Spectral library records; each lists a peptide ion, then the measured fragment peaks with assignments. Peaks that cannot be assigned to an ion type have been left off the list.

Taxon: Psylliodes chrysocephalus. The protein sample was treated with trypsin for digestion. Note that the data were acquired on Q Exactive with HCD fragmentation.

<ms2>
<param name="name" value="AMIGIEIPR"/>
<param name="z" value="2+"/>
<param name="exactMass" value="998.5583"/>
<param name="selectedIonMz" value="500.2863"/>
<peak_list>
<ion mass="70.066" rel_int="10" ion="imm P"/>
<ion mass="84.045" rel_int="5" ion="imm E-H2O"/>
<ion mass="86.097" rel_int="100" ion="imm L/I"/>
<ion mass="102.055" rel_int="6" ion="imm E"/>
<ion mass="104.053" rel_int="5" ion="imm M"/>
<ion mass="175.090" rel_int="18" ion="a(2)"/>
<ion mass="175.118" rel_int="13" ion="y(1)"/>
<ion mass="203.085" rel_int="19" ion="b(2)"/>
<ion mass="255.145" rel_int="4" ion="y(2)-NH3"/>
<ion mass="272.173" rel_int="5" ion="y(2)"/>
<ion mass="385.254" rel_int="4" ion="y(3)"/>
<ion mass="514.301" rel_int="8" ion="y(4)"/>
<ion mass="627.383" rel_int="3" ion="y(5)"/>
<ion mass="684.405" rel_int="30" ion="y(6)"/>
<ion mass="797.486" rel_int="12" ion="y(7)"/>
</peak_list>
</ms2>
Probability correct: 0.99

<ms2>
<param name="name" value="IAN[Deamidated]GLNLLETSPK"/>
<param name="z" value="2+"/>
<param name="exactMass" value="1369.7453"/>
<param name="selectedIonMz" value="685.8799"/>
<peak_list>
<ion mass="129.102" rel_int="80" ion="y(1)-H2O"/>
<ion mass="130.087" rel_int="11" ion="y(1)-NH3"/>
<ion mass="147.113" rel_int="30" ion="y(1)"/>
<ion mass="157.134" rel_int="100" ion="a(2)"/>
<ion mass="171.113" rel_int="11" ion="int(GL)"/>
<ion mass="185.129" rel_int="70" ion="b(2)"/>
<ion mass="215.139" rel_int="15" ion="int(LE-CO)"/>
<ion mass="228.133" rel_int="15" ion="int(LN)"/>
<ion mass="243.134" rel_int="9" ion="int(LE)"/>
<ion mass="244.094" rel_int="9" ion="int(AN[Deamidated]G)"/>
<ion mass="244.165" rel_int="39" ion="y(2)"/>
<ion mass="286.138" rel_int="10" ion="int(N[Deamidated]GL)"/>
<ion mass="331.196" rel_int="23" ion="y(3)"/>
<ion mass="341.219" rel_int="10" ion="int(LNL)"/>
<ion mass="432.246" rel_int="27" ion="y(4)"/>
<ion mass="561.288" rel_int="35" ion="y(5)"/>
<ion mass="629.337" rel_int="36" ion="y(12)++"/>
<ion mass="674.372" rel_int="57" ion="y(6)"/>
<ion mass="787.458" rel_int="31" ion="y(7)"/>
<ion mass="901.500" rel_int="62" ion="y(8)"/>
<ion mass="1014.586" rel_int="16" ion="y(9)"/>
<ion mass="1071.602" rel_int="18" ion="y(10)"/>
<ion mass="1186.631" rel_int="90" ion="y(11)"/>
<ion mass="1257.667" rel_int="39" ion="y(12)"/>
</peak_list>
</ms2>
Probability correct: 0.99